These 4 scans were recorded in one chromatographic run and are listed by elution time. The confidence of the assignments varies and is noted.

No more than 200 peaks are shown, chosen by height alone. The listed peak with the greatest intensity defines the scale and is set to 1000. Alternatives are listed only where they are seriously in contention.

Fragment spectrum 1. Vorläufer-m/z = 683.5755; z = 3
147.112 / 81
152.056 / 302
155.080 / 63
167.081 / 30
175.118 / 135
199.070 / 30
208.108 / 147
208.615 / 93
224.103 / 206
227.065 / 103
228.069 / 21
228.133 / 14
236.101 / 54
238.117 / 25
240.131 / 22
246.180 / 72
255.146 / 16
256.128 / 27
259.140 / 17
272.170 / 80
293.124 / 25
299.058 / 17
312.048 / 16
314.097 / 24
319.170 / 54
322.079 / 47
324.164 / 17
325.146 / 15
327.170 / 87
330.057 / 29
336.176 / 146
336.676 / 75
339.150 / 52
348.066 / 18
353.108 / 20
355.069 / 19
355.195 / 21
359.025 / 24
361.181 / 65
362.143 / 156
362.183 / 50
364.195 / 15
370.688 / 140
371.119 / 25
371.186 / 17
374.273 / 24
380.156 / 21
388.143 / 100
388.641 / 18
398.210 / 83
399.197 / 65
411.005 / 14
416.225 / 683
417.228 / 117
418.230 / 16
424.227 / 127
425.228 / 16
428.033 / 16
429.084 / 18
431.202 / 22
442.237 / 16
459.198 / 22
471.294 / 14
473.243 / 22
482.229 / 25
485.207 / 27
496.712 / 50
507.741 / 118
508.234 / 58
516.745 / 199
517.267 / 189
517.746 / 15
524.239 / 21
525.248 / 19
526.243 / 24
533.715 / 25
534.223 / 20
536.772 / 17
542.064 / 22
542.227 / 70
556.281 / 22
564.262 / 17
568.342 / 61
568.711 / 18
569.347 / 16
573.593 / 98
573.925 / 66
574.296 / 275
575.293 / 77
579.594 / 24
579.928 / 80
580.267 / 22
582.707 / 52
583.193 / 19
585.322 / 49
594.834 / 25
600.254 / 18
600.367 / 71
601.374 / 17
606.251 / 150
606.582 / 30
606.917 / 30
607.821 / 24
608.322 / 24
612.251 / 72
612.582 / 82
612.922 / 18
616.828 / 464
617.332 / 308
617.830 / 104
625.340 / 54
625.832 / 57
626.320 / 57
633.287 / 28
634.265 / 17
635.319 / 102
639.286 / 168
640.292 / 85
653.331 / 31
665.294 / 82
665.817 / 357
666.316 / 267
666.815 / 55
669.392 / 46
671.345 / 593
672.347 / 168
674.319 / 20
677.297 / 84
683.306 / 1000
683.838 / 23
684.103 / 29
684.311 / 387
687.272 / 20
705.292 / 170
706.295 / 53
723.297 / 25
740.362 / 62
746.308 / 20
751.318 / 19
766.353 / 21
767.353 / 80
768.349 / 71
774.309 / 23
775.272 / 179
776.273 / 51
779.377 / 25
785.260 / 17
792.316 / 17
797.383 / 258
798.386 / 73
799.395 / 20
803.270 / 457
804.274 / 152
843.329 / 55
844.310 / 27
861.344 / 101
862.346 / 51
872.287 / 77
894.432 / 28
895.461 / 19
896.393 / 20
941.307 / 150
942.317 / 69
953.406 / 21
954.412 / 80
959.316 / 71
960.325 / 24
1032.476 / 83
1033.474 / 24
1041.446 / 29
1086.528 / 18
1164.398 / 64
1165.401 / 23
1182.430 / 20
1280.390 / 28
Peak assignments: y1 +R 175.118, y3 +GS 319.170, y4 +P 416.225, y4^2 208.615, y5 +T 517.267, y5^2 259.140, y6 +G 574.296, y7 +P 671.345, y7^2 336.176, y10^2 +PGS(+79.97) 496.712, b7 803.270, y4-18 398.210, y4-17 399.197, y6-18 556.281, y7-18 653.331, y7-18^2 327.170, y8-98 740.362, y8-98^2 370.688, y9-98 797.383, y10-98 894.432, b5-98 485.207, b6-98 542.227, b7-98 705.292, b7-18 785.260, b8-18 872.287, b9-98 959.316, b12-98 1280.390, a7 775.272, PG internal 155.080, PGT-18 internal 238.117, PGT internal 256.128, S(+79.97)PG internal 322.079, y7^2 isotope 336.676, y8-98^2 isotope 371.186, y4 isotope 417.228, y4 2nd isotope 418.230, y7 isotope 672.347, b7-98 isotope 706.295, a7 isotope 776.273, y9-98 isotope 798.386, y9-98 2nd isotope 799.395, b7 isotope 804.274, b9-98 isotope 960.325
Top hit: SGDRS(+79.97)GYSS(+79.97)PGS(+79.97)PGTPGSR (confidence 0.30) / S(+79.97)GDRSGYSS(+79.97)PGS(+79.97)PGTPGSR (confidence 0.25) / S(+79.97)GDRSGYS(+79.97)SPGS(+79.97)PGTPGSR (confidence 0.25) / SGDRS(+79.97)GYS(+79.97)SPGS(+79.97)PGTPGSR (confidence 0.15)
Too few site-determining ions to place the modification firmly.
Protein match: Microtubule-associated protein tau (MAPT, P57786)

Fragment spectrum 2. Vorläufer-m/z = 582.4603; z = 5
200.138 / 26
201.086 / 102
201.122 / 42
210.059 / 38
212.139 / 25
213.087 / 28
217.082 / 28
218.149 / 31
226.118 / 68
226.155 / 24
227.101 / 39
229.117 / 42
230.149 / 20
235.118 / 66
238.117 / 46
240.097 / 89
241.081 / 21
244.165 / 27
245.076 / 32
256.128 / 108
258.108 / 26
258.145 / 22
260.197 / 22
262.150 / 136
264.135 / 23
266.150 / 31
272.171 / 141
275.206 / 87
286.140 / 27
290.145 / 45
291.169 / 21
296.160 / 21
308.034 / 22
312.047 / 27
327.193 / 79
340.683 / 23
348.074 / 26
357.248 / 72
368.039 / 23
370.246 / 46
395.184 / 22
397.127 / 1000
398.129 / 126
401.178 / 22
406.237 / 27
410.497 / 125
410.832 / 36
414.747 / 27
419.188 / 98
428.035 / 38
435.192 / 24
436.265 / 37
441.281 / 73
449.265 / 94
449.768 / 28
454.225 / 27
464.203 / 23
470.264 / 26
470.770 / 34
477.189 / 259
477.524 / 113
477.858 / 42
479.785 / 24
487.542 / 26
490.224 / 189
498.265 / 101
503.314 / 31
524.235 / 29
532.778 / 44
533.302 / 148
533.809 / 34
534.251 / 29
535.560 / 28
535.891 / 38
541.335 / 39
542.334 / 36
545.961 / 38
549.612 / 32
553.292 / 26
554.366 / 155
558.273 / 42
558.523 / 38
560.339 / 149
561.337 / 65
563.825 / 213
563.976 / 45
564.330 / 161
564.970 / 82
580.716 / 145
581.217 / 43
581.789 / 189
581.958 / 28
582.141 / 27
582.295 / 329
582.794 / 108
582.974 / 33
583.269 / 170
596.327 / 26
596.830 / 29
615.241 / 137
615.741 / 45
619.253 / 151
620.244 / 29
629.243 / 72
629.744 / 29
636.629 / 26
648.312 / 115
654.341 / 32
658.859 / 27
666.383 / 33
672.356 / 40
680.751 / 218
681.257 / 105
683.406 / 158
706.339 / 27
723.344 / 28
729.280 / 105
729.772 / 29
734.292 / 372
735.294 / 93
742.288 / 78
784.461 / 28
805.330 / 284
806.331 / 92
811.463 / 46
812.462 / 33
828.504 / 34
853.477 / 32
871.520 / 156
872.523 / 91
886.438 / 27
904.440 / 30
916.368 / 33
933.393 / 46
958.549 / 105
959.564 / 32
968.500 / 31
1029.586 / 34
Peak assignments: y2 +KK 275.206, y4 +LD 503.314, y5 +G 560.339, y8 +PTI 871.520, y8^2 436.265, y9 +S 958.549, y9^2 479.785, y10 +A 1029.586, y11^2 +P 563.825, b2 +AE 201.086, b4 +PH 435.192, y9-18^2 470.770, b13-98^2 680.751, b14-98^2 729.280, y11^2 isotope 564.330, b13-98^2 isotope 681.257, y8 isotope 872.523
Top hit: AEPHSEDDSHDAS(+79.97)PPEPASPTIGLDKK via the M+1 peak (confidence 0.75) / AEPHS(+79.97)EDDSHDASPPEPASPTIGLDKK via the M+1 peak (confidence 0.05) / AEPHSEDDS(+79.97)HDASPPEPASPTIGLDKK via the M+1 peak (confidence 0.05)
Too few site-determining ions to place the modification firmly.
Protein match: Sterile alpha motif domain containing 14 (SAMD14, F7GTU7)

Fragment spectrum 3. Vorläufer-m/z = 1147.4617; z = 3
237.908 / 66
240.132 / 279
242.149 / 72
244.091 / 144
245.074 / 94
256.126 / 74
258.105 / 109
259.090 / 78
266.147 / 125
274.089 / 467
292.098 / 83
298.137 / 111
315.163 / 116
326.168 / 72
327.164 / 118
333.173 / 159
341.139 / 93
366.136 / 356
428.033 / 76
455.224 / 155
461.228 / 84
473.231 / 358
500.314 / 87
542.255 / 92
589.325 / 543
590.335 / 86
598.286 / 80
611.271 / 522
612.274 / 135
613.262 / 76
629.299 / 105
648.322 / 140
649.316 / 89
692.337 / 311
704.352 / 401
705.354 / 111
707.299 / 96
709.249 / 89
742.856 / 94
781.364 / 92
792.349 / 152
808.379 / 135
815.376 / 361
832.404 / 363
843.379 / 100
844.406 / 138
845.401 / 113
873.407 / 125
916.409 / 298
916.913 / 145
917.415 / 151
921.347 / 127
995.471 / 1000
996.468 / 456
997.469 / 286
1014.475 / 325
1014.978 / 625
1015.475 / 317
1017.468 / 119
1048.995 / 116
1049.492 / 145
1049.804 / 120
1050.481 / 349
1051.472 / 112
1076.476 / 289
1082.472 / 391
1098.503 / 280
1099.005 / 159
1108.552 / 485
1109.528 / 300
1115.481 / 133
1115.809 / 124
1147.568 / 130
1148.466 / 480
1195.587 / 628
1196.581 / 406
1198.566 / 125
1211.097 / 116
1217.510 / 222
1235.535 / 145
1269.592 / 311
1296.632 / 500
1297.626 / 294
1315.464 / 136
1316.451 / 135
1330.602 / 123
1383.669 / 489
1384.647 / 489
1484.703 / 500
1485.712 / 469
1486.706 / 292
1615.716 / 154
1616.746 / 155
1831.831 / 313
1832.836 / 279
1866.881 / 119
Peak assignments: y3 +EGK 333.173, y4 +Q 461.228, y5 +K 589.325, y6 +D 704.352, y7 +Q 832.404, y8 +Y 995.471, y9 +L 1108.552, y10 +S 1195.587, y11 +T 1296.632, y12 +S 1383.669, y12^2 692.337, y13 +T 1484.703, y13^2 742.856, y14^2 +M 808.379, y16 +SE 1831.831, y16^2 916.409, y18^2 +PV 1014.475, b4 473.231, y3-18 315.163, y7-17 815.376, y19-98^2 1048.995, b3-18 327.164, b4-18 455.224, b5-98 542.255, b6-98 709.249, b11-98 1315.464, DQ internal 244.091, QE internal 258.105, y6 isotope 705.354, y16^2 isotope 916.913, y16^2 2nd isotope 917.415, y8 isotope 996.468, y8 2nd isotope 997.469, y18^2 isotope 1014.978, y18^2 2nd isotope 1015.475, y19-98^2 isotope 1049.492, y10 isotope 1196.581, y11 isotope 1297.626, y13 isotope 1485.712, y13 2nd isotope 1486.706, y16 isotope 1832.836
Top hit: SEKQS(+79.97)S(+79.97)PDQVS(+79.97)PVSEMTSTSLYQDKQEGK (confidence 0.80) / S(+79.97)EKQSS(+79.97)PDQVS(+79.97)PVSEMTSTSLYQDKQEGK (confidence 0.05)
Too few site-determining ions to place the modification firmly.

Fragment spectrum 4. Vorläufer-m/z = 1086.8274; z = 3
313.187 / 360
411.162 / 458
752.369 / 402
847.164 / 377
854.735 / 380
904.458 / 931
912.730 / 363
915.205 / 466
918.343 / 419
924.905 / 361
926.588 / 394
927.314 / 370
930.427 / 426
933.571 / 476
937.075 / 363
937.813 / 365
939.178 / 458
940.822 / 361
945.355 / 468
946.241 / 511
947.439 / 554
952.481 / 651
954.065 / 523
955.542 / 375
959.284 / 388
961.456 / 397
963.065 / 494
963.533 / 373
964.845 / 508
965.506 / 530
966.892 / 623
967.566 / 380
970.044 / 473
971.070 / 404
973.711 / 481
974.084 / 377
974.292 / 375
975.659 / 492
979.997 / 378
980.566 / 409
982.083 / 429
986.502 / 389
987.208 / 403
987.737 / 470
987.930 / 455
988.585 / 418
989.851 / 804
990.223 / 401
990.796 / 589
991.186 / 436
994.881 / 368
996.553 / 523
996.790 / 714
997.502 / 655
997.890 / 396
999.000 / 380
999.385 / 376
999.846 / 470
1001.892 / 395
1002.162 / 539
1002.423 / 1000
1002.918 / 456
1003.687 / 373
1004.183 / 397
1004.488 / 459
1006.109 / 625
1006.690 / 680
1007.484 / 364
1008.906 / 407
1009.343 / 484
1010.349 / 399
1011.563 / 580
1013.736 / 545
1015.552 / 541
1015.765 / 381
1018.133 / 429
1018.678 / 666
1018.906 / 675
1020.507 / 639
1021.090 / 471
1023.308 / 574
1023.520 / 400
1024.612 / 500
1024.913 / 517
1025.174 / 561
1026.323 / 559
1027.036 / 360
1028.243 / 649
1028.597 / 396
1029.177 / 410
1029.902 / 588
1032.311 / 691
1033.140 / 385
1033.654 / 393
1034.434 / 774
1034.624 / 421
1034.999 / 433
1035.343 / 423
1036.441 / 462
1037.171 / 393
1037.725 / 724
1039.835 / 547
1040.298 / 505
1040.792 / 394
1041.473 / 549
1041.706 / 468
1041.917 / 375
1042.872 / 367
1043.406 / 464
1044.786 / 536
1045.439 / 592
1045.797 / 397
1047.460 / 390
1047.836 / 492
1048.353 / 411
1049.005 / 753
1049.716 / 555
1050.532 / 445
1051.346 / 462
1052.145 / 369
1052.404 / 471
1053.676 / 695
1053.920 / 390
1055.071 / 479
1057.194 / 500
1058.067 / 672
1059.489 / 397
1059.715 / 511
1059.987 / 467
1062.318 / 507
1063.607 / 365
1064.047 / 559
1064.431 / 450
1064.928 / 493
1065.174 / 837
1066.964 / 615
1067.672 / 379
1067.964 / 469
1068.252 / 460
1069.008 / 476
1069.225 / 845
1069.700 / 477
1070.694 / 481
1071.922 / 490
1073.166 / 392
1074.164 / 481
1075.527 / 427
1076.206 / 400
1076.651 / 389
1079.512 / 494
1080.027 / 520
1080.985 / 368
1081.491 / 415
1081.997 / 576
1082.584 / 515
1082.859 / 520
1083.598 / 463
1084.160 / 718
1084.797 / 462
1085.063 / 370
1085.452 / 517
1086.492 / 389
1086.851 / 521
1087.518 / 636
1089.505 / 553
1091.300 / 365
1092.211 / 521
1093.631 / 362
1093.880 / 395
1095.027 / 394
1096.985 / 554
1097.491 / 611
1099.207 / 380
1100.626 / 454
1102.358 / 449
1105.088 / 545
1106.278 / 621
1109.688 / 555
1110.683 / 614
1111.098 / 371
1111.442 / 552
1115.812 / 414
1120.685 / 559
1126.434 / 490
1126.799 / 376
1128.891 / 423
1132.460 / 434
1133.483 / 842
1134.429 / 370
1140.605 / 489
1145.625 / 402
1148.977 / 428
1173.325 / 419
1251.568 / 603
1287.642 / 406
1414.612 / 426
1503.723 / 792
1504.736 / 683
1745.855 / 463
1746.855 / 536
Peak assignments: y3 +S(+79.97)PK 411.162, y9 1002.423, y10 +M 1133.483, b9 1011.563, b10 +E 1140.605, b11 +F 1287.642, b13 +SE 1503.723, b13^2 752.369, b15 +LE 1745.855, y3-98 313.187, y9-98 904.458, y12-98 1251.568, y13-98 1414.612, p^3 1086.492, b13 isotope 1504.736, b15 isotope 1746.855
Top hit: TPLVDRDLTEFSELEYSEMGSSFNVS(+79.97)PK via the M+1 peak (confidence 0.45) / TPLVDRDLTEFSELEYSEMGSS(+79.97)FNVSPK via the M+1 peak (confidence 0.15) / TPLVDRDLTEFSELEYSEMGS(+79.97)SFNVSPK via the M+1 peak (confidence 0.10)
Too few site-determining ions to place the modification firmly.

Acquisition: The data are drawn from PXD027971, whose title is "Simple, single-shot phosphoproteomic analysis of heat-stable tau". Species listed for the study: Macaca mulatta and Rattus norvegicus. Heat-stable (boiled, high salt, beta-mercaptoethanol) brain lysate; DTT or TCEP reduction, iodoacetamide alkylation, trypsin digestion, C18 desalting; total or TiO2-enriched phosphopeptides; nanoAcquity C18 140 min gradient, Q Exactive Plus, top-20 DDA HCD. Sample conditions: material: dorsolateral prefrontal cortex; time: 7 years of age; age group: young; extract: heat-stable fraction, TiO2 phosphopeptide enrichment. The proteins had been digested by trypsin.